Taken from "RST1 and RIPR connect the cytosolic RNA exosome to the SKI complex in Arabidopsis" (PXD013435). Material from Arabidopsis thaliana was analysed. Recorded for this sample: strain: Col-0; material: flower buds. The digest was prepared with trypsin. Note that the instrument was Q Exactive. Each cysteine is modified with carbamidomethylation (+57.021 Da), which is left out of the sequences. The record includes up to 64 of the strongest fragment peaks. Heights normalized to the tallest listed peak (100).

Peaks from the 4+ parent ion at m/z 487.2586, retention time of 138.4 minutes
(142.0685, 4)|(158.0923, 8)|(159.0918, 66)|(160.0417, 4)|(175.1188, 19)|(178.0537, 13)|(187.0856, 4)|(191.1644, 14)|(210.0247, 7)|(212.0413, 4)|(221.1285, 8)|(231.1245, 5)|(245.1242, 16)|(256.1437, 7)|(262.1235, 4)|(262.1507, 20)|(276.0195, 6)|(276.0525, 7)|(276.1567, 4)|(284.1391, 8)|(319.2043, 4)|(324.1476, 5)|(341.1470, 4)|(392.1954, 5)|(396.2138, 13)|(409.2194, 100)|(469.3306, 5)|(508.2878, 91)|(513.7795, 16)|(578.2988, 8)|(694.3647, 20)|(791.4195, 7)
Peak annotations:
- 175.1188: y1 +R
- 262.1507: y2 +S
- 409.2194: y3 +F
- 508.2878: y4 +V
- 694.3647: y5 +W
- 791.4195: y6 +P
- 396.2138: y6(2+)
- 276.1567: b4(2+)
- 513.7795: b8(2+)
- 578.2988: b9(2+) +E
- 158.0923: y1-17
- 245.1242: y2-17
- 392.1954: y3-17
- 256.1437: int PW-28
- 284.1391: int PW
- 324.1476: int HW
- 341.1470: int NEP
- 159.0918: W immonium
Hits:
1. VKHWITFNEPWVFSR (0.99)
Molecular formula: C95H132N24O21
Residues whose order the peaks leave open: V1-W4, I5-N8